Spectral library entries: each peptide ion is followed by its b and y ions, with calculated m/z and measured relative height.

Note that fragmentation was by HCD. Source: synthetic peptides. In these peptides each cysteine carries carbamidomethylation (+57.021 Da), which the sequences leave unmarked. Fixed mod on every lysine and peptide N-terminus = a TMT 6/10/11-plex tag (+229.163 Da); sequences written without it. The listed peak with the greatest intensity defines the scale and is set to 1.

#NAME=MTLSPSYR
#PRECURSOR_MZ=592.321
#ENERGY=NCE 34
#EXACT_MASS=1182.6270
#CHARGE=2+
<175.12, 1.00> "y(1)",
<338.18, 0.09> "y(2)",
<361.21, 0.47> "b(1)",
<425.21, 0.01> "y(3)",
<462.26, 0.28> "b(2)",
<522.27, 0.18> "y(4)",
<575.34, 0.33> "b(3)",
<609.30, 0.16> "y(5)",
<662.37, 0.65> "b(4)",
<722.38, 0.10> "y(6)",
<823.43, 0.30> "y(7)",
<846.46, 0.24> "b(6)",
<1009.52, 0.10> "b(7)"
//

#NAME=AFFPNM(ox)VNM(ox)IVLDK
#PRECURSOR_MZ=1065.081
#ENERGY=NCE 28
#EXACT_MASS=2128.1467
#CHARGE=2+
<301.21, 0.22> "b(1)",
<376.28, 1.00> "y(1)",
<448.28, 0.47> "b(2)",
<491.30, 0.19> "y(2)",
<595.34, 0.98> "b(3)",
<604.39, 0.24> "y(3)",
<692.40, 0.02> "b(4)",
<703.46, 0.15> "y(4)",
<767.91, 0.18> "y(11)^2",
<806.44, 0.06> "b(5)",
<816.54, 0.06> "y(5)",
<841.45, 0.11> "y(12)^2",
<914.98, 0.04> "y(13)^2",
<953.48, 0.06> "b(6)",
<963.57, 0.03> "y(6)",
<1052.54, 0.08> "b(7)",
<1077.62, 0.07> "y(7)",
<1166.59, 0.03> "b(8)",
<1176.69, 0.03> "y(8)",
<1313.62, 0.01> "b(9)",
<1426.71, 0.02> "b(10)",
<1525.77, 0.02> "b(11)",
<1534.82, 0.10> "y(11)",
<1681.89, 0.01> "y(12)",
<1753.89, 0.03> "b(13)"
//

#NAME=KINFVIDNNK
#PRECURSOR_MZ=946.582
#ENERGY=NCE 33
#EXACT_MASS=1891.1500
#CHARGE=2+
<376.28, 0.40> "y(1)",
<490.32, 0.20> "y(2)",
<587.43, 0.60> "b(1)",
<604.36, 1.00> "y(3)",
<644.91, 0.10> "b(7)^2",
<700.51, 0.30> "b(2)",
<719.39, 0.40> "y(4)",
<814.56, 0.20> "b(3)",
<832.47, 0.30> "y(5)",
<931.54, 0.20> "y(6)",
<961.62, 0.20> "b(4)",
<1060.69, 0.30> "b(5)",
<1078.61, 0.10> "y(7)",
<1173.78, 0.20> "b(6)",
<1192.65, 0.10> "y(8)",
<1288.80, 0.60> "b(7)",
<1305.74, 0.20> "y(9)"
//

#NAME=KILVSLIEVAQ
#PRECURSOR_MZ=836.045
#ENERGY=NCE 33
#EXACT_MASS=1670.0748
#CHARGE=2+
<147.08, 0.08> "y(1)",
<218.11, 0.09> "y(2)",
<317.18, 0.02> "y(3)",
<500.35, 0.08> "b(5)^2",
<556.89, 0.25> "b(6)^2",
<587.43, 0.01> "b(1)",
<613.44, 0.29> "b(7)^2",
<677.96, 1.00> "b(8)^2",
<700.51, 0.01> "b(2)",
<727.49, 0.28> "b(9)^2",
<763.01, 0.10> "b(10)^2",
<813.60, 0.01> "b(3)",
<912.66, 0.02> "b(4)",
<999.70, 0.02> "b(5)",
<1112.78, 0.02> "b(6)",
<1225.86, 0.03> "b(7)",
<1354.91, 0.04> "b(8)",
<1453.98, 0.01> "b(9)"
//

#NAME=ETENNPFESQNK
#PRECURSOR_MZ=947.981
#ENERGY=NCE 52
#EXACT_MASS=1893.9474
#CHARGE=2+
<359.21, 1.00> "b(1)",
<376.28, 0.21> "y(1)",
<460.26, 0.37> "b(2)",
<490.32, 0.11> "y(2)",
<589.30, 0.37> "b(3)",
<618.38, 0.03> "y(3)",
<703.35, 0.23> "b(4)",
<705.41, 0.04> "y(4)",
<817.39, 0.12> "b(5)"
//

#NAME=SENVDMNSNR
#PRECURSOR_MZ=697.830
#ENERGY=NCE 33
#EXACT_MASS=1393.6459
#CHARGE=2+
<175.12, 0.22> "y(1)",
<289.16, 0.06> "y(2)",
<317.20, 0.12> "b(1)",
<446.24, 0.16> "b(2)",
<490.24, 0.04> "y(4)",
<560.29, 0.11> "b(3)",
<621.28, 0.99> "y(5)",
<659.36, 0.15> "b(4)",
<736.30, 0.09> "y(6)",
<774.38, 1.00> "b(5)",
<905.42, 0.17> "b(6)",
<949.42, 0.09> "y(8)",
<1019.47, 0.10> "b(7)",
<1078.46, 0.08> "y(9)",
<1106.50, 0.06> "b(8)",
<1220.54, 0.08> "b(9)"
//

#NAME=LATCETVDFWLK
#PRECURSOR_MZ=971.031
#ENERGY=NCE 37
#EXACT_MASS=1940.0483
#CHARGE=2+
<343.25, 0.56> "b(1)",
<376.28, 1.00> "y(1)",
<414.29, 0.32> "b(2)",
<489.36, 0.41> "y(2)",
<515.34, 0.12> "b(3)",
<804.41, 0.22> "b(5)",
<822.51, 0.54> "y(4)",
<905.46, 0.22> "b(6)",
<937.53, 0.14> "y(5)",
<1004.53, 0.13> "b(7)",
<1036.60, 0.08> "y(6)",
<1119.56, 0.64> "b(8)",
<1137.65, 0.07> "y(7)",
<1266.62, 0.31> "b(9)",
<1426.72, 0.04> "y(9)",
<1452.70, 0.07> "b(10)",
<1527.77, 0.07> "y(10)",
<1565.79, 0.05> "b(11)",
<1598.81, 0.08> "y(11)"
//

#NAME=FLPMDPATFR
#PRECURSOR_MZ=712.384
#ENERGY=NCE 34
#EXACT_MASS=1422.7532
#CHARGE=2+
<175.12, 0.06> "y(1)",
<322.19, 0.01> "y(2)",
<377.24, 0.23> "b(1)",
<490.32, 0.27> "b(2)",
<591.32, 1.00> "y(5)",
<718.42, 0.02> "b(4)",
<833.44, 0.49> "b(5)",
<934.45, 0.09> "y(8)",
<1001.53, 0.01> "b(7)",
<1047.53, 0.03> "y(9)"
//

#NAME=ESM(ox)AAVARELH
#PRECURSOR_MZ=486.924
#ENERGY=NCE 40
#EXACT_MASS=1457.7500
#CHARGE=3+
<156.08, 1.00> "y(1)",
<269.16, 0.11> "y(2)",
<277.66, 0.03> "y(4)^2",
<313.17, 0.03> "y(5)^2",
<359.21, 0.17> "b(1)",
<362.71, 0.06> "y(6)^2",
<398.23, 0.03> "y(7)^2",
<433.75, 0.02> "y(8)^2",
<446.24, 0.41> "b(2)",
<531.28, 0.05> "b(8)^2",
<554.30, 0.05> "y(4)",
<593.28, 0.23> "b(3)",
<595.81, 0.05> "b(9)^2",
<625.34, 0.28> "y(5)",
<652.35, 0.01> "b(10)^2",
<664.32, 0.14> "b(4)",
<724.41, 0.21> "y(6)",
<735.35, 0.04> "b(5)",
<795.45, 0.10> "y(7)",
<866.48, 0.04> "y(8)"
//

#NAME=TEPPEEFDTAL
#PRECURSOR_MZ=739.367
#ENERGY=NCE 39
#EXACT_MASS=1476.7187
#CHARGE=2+
<132.10, 0.07> "y(1)",
<203.14, 0.10> "y(2)",
<304.19, 0.01> "y(3)",
<331.22, 0.11> "b(1)",
<460.26, 1.00> "b(2)",
<557.31, 0.43> "b(3)",
<654.37, 0.01> "b(4)",
<783.41, 0.54> "b(5)",
<912.45, 0.78> "b(6)",
<1059.52, 0.06> "b(7)",
<1174.55, 0.08> "b(8)"
//

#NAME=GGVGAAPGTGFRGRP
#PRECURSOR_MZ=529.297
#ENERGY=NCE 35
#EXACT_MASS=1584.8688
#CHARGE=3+
<116.07, 0.05> "y(1)",
<243.15, 0.01> "y(4)^2",
<272.17, 0.02> "y(2)",
<287.19, 0.04> "b(1)",
<316.68, 0.02> "y(5)^2",
<329.19, 0.10> "y(3)",
<344.21, 0.05> "b(2)",
<345.20, 0.03> "y(6)^2",
<395.72, 0.03> "y(7)^2",
<424.23, 0.03> "y(8)^2",
<443.28, 0.10> "b(3)",
<472.76, 0.34> "y(9)^2",
<500.30, 0.47> "b(4)",
<508.28, 0.09> "y(10)^2",
<543.79, 0.03> "y(11)^2",
<571.34, 1.00> "b(5)",
<621.84, 0.07> "y(13)^2",
<629.35, 0.05> "b(12)^2",
<642.38, 0.92> "b(6)",
<650.35, 0.09> "y(14)^2",
<657.86, 0.04> "b(13)^2",
<796.45, 0.03> "b(8)",
<847.45, 0.02> "y(8)",
<944.51, 0.08> "y(9)",
<1015.54, 0.01> "y(10)"
//

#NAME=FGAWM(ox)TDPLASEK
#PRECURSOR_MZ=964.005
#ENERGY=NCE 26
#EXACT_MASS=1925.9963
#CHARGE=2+
<376.28, 0.21> "y(1)",
<377.24, 0.08> "b(1)",
<434.26, 0.04> "b(2)",
<505.30, 0.17> "b(3)",
<592.35, 0.12> "y(3)",
<663.39, 0.17> "y(4)",
<691.38, 0.08> "b(4)",
<838.41, 0.04> "b(5)",
<873.52, 1.00> "y(6)",
<988.55, 0.08> "y(7)",
<1054.49, 0.54> "b(7)",
<1089.60, 0.08> "y(8)",
<1236.63, 0.04> "y(9)",
<1335.66, 0.04> "b(10)",
<1422.71, 0.04> "y(10)",
<1550.77, 0.04> "y(12)",
<1551.74, 0.08> "b(12)"
//

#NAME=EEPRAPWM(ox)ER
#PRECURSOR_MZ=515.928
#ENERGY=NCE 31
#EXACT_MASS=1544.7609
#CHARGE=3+
<175.12, 0.14> "y(1)",
<304.16, 0.01> "y(2)",
<359.21, 0.09> "b(1)",
<367.67, 0.05> "y(5)^2",
<371.21, 0.10> "b(4)^2",
<406.73, 0.03> "b(5)^2",
<488.26, 0.89> "b(2)",
<529.76, 1.00> "y(8)^2",
<548.29, 0.05> "b(7)^2",
<594.28, 0.02> "y(9)^2",
<621.81, 0.04> "b(8)^2",
<637.28, 0.01> "y(4)",
<686.33, 0.07> "b(9)^2",
<734.33, 0.06> "y(5)",
<805.37, 0.04> "y(6)"
//

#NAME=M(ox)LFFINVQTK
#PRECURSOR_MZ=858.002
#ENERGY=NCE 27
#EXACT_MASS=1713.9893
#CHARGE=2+
<376.28, 0.65> "y(1)",
<377.21, 0.67> "b(1)",
<477.32, 0.55> "y(2)",
<490.29, 0.45> "b(2)",
<605.38, 0.72> "y(3)",
<637.36, 0.63> "b(3)",
<704.45, 0.27> "y(4)",
<784.43, 0.60> "b(4)",
<818.49, 1.00> "y(5)",
<897.51, 0.46> "b(5)",
<931.58, 0.58> "y(6)",
<1011.55, 0.25> "b(6)",
<1078.65, 0.70> "y(7)",
<1110.62, 0.19> "b(7)",
<1225.71, 0.33> "y(8)",
<1338.80, 0.27> "y(9)"
//